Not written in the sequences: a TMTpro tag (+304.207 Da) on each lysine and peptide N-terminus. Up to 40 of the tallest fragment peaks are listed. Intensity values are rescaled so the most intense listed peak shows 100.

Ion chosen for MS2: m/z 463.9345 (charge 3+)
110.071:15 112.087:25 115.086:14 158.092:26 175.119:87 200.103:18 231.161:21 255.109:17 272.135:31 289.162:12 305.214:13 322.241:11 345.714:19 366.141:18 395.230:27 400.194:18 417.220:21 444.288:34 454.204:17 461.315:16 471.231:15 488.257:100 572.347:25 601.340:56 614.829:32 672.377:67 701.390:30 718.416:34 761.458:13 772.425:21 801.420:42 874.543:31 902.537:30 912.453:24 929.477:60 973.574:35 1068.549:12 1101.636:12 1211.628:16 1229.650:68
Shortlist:
#1 RQEAIAQNR - 0.99
Mods: only the fixed ones; Elemental formula: C51[13C]7H101N19[15N]2O18; Precursor mass error: +0.6 ppm; Matched intensity: 76%; Source protein: Pre-mRNA-processing-splicing factor 8 (Prpf8, Q99PV0); Protein positions: 1393-1401; Organism: Mus musculus; Neutral mass: 1388.782 Da
Fragment matches:
| m/z | ion |
|---|---|
| 112.087 | immonium R-NH3 |
| 158.092 | y1-NH3 |
| 175.119 | y1 |
| 200.103 | int. AQ |
| 231.161 | b1^2 |
| 272.135 | y2-NH3 |
| 289.162 | y2 |
| 305.214 | cleaved tag |
| 395.230 | b4^2 |
| 400.194 | y3-NH3 |
| 417.220 | y3 |
| 461.315 | b1 |
| 471.231 | y4-NH3 |
| 488.257 | y4 |
| 572.347 | b2-NH3 |
| 601.340 | y5 |
| 672.377 | y6 |
| 701.390 | b3-NH3 |
| 718.416 | b3 |
| 772.425 | b4-NH3 |
| 801.420 | y7 |
| 874.543 | a5 |
| 902.537 | b5 |
| 912.453 | y8-NH3 |
| 929.477 | y8 |
| 973.574 | b6 |
| 1101.636 | b7 |

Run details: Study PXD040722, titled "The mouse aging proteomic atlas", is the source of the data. The specimen is from Mus musculus. Conditions of this sample: strain: C57BL/6J; genotype: wild type; mixed in run: ages 6, 15, 24 and 30 months. Enzyme used for proteolysis: trypsin. Instrument | Orbitrap Fusion Lumos.